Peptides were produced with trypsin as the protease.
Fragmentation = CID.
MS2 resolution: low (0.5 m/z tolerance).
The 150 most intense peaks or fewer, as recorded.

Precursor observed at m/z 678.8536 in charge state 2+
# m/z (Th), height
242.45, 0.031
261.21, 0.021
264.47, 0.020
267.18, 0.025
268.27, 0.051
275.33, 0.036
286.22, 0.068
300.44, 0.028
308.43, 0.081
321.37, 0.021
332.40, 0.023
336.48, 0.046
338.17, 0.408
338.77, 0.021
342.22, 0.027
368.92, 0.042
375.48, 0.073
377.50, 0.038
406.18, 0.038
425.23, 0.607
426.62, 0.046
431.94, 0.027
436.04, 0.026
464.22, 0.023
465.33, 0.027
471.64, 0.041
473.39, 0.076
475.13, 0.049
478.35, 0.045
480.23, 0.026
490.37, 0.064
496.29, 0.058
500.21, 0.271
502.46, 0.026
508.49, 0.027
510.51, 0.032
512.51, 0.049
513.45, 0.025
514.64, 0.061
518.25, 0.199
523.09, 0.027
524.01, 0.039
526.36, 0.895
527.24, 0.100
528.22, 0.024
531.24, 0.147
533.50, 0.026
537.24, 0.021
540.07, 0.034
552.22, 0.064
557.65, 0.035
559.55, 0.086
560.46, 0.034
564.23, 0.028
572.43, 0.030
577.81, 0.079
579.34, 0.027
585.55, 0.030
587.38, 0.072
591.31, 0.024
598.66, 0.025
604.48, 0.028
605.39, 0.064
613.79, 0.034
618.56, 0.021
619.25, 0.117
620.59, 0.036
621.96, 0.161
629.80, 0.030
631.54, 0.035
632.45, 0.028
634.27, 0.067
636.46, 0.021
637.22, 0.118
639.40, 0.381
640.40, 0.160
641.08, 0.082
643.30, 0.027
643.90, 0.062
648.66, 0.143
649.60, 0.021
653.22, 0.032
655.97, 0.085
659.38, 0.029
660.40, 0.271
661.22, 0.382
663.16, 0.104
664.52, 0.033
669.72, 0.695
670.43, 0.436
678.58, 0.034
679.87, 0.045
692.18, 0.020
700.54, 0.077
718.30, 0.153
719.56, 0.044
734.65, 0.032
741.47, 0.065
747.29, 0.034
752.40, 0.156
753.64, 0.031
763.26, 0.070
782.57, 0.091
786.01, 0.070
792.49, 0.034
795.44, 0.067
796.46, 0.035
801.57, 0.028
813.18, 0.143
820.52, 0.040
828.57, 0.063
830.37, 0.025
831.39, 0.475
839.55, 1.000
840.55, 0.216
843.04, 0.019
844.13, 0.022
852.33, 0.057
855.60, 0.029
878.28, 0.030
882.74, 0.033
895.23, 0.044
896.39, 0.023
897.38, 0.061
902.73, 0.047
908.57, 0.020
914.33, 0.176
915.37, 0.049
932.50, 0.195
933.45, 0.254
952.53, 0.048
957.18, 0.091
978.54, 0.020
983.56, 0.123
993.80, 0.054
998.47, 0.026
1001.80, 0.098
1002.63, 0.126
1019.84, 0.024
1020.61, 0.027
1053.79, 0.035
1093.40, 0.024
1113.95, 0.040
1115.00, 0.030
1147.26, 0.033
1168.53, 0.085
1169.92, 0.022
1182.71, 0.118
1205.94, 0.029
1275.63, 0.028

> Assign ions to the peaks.
338.17 → y2
425.23 → y3
526.36 → y4
639.40 → y5
752.40 → y6
839.55 → y7
952.53 → y8
1168.53 → y10
518.25 → b5
718.30 → b7
831.39 → b8
932.50 → b9
1182.71 → b11
500.21 → b5-18
669.72 → prec-18(2+)
527.24 → y4 isotope
640.40 → y5 isotope
840.55 → y7 isotope

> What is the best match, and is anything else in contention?
STDTISLLTSYR
Posterior probability: 0.99
Alternative assignments: none in contention

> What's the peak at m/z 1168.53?
The peak at m/z 1168.53 is y10: the last 10 residues (DTISLLTSYR), charge 1+.

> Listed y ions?
y2, y3, y4, y5, y6, y7, y8 and y10.

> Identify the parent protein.
DNA helicase-2 / ATP-dependent DNA helicase PcrA (SAMN02745229_01628, A0A1M5YNK4, Butyrivibrio fibrisolvens), residues 511 to 522.

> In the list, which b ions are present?
b5, b7, b8, b9 and b11.